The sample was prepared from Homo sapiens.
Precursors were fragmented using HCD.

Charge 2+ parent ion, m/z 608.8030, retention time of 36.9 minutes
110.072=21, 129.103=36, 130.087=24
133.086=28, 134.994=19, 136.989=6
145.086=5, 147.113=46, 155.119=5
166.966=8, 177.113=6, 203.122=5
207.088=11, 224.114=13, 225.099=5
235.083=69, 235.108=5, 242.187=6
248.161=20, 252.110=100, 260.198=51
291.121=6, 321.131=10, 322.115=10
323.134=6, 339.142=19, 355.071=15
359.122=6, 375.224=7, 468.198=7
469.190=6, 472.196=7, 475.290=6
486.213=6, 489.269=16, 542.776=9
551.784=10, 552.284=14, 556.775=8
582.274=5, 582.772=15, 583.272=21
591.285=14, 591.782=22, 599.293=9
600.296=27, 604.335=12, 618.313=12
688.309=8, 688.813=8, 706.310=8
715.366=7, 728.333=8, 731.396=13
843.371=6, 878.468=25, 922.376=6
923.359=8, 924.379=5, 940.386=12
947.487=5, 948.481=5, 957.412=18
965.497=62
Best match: NHSFLENDLK - 99%
Modified residues: none
Formula: C53H81N15O18
Theoretical neutral mass: 1215.5884 Da
Explained intensity: 69%
Bonds covered: 9 of 9
Protein match: ATPase PAAT (PAAT, Q9H8K7)
Residues: 300-309
Species: Homo sapiens
Precursor neutral mass: 1215.591 Da
Peak assignments: 110.072 is Imm-H | 129.103 is y1-H2O | 130.087 is y1-NH3 | 147.113 is y1 | 207.088 is HS-H2O internal | 224.114 is a2 | 225.099 is HS internal | 235.083 is b2-NH3 | 235.108 is SF internal | 242.187 is y2-H2O | 252.110 is b2 | 260.198 is y2 | 321.131 is b3-H2O | 322.115 is b3-NH3 | 339.142 is b3 | 359.122 is END internal | 375.224 is y3 | 468.198 is b4-H2O | 469.190 is b4-NH3 | 486.213 is b4 | 489.269 is y4 | 542.776 is y9-H2O^2 | 551.784 is y9^2 | 582.274 is b5-NH3 | 599.293 is b5 | 600.296 is precursor-NH3^2 | 618.313 is y5 | 728.333 is b6 | 731.396 is y6 | 878.468 is y7 | 940.386 is b8-NH3 | 947.487 is y8-H2O | 948.481 is y8-NH3 | 957.412 is b8 | 965.497 is y8